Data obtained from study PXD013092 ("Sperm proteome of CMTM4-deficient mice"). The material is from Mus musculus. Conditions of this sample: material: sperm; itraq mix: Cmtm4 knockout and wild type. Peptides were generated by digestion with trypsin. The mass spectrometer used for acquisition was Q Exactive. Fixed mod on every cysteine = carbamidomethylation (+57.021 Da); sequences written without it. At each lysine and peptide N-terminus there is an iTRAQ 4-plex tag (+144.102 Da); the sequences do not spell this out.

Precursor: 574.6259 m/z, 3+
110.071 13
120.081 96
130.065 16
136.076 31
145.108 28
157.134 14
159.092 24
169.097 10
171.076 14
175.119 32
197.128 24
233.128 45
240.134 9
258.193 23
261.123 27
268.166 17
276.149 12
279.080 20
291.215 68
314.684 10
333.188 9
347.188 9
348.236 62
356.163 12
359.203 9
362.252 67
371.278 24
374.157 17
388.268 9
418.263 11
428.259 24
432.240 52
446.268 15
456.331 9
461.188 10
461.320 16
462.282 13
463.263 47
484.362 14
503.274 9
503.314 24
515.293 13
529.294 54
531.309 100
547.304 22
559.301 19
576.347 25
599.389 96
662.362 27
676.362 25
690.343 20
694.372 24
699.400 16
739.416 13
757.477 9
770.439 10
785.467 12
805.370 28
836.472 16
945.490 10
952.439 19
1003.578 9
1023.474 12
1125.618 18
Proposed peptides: no peptide assigned
Neutral mass: 1720.856 Da